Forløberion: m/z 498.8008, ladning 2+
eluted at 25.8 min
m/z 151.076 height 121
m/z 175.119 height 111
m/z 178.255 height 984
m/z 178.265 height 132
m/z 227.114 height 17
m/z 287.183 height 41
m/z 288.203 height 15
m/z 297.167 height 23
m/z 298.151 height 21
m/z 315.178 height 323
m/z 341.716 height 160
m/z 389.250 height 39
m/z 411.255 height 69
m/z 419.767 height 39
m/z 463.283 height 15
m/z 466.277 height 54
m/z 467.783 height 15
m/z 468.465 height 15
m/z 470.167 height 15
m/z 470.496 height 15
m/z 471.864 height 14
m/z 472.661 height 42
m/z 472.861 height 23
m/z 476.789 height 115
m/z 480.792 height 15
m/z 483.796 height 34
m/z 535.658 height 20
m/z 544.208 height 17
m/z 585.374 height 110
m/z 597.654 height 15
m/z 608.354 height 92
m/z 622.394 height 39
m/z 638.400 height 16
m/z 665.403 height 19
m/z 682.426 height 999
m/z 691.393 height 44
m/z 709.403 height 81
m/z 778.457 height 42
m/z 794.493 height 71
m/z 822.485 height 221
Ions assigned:
* 175.119 = y1 +R
* 288.203 = y2 +L
* 389.250 = y3 +T
* 585.374 = y5 +PV
* 682.426 = y6 +P
* 341.716 = y6^2
* 419.767 = y7^2 +R
* 463.283 = y8^2 +S
* 315.178 = b3 +ASR
* 608.354 = b6 +PPV
* 709.403 = b7 +T
* 822.485 = b8 +L
* 665.403 = y6-NH3
* 411.255 = y7-NH3^2
* 297.167 = b3-H2O
* 298.151 = b3-NH3
* 691.393 = b7-H2O
* 287.183 = a3
* 794.493 = a8
What it could be:
  ASRPPVTLR, probability 99%
Modifications: none; Chemical formula: C43H77N15O12; Theoretical neutral mass: 995.5876 Da; Precursor mass error: -0.6 ppm; Bond coverage: 7 of 8; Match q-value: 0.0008; Neutral mass: 995.587 Da; Stretches of unproven order: P5-V6

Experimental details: Biological source: Homo sapiens. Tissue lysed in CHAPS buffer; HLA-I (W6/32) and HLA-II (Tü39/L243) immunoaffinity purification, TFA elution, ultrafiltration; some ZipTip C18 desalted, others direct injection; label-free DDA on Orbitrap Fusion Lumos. Recorded for this sample: material: brain tumor tissue; clinical group: medulloblastoma; extract: HLA class I immunoprecipitation (W6/32). Digestion protocol: none (no protease). Which instrument and fragmentation? Orbitrap Fusion Lumos and CID.